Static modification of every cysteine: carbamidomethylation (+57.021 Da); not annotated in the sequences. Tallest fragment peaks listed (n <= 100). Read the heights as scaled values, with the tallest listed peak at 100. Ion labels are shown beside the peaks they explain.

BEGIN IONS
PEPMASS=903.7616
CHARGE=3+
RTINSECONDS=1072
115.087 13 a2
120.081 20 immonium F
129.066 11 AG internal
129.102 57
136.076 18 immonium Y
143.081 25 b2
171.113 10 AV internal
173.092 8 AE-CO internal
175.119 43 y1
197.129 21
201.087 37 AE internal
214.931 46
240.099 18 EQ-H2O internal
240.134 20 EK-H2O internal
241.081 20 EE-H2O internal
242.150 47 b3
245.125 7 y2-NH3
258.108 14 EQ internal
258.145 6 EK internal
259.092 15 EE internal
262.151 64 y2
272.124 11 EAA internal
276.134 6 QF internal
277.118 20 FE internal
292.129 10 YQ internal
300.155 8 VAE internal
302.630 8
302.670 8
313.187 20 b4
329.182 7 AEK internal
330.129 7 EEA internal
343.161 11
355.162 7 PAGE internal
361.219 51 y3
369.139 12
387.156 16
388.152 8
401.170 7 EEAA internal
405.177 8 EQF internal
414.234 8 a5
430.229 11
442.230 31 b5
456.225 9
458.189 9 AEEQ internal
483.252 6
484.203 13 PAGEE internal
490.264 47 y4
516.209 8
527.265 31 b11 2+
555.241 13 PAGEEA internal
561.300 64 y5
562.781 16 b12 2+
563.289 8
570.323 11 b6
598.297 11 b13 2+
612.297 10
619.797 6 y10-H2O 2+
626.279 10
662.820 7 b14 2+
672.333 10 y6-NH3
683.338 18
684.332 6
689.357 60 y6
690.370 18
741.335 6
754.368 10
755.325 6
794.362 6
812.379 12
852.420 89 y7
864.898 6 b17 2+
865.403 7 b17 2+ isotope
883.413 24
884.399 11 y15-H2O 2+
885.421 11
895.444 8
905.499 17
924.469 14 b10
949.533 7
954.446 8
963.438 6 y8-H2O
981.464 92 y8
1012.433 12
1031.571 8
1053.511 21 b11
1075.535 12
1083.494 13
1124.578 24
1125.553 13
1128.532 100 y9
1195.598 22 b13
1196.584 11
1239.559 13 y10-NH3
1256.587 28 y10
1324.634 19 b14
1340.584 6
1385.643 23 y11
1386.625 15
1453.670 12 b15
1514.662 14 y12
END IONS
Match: AAVAEKPAGEEAAEEQFEYQAEVSR, 99%
Chemical formula: C116H177N31O44; Calculated monoisotopic mass: 2708.2566 Da; Mass error: +2.4 ppm; Intensity explained: 73%; Bonds covered: 20 of 24; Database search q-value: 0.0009; Observed mass: 2708.263 Da; Residues whose order the peaks leave open: P7-E10

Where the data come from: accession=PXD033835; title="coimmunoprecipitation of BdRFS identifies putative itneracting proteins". Species of origin: Brachypodium distachyon. Sample details: material: leaf; health: healthy; extract: co-immunoprecipitation eluate, in-gel trypsin digest. The proteins were cleaved with trypsin. Instrument and fragmentation method: Q Exactive HF, HCD.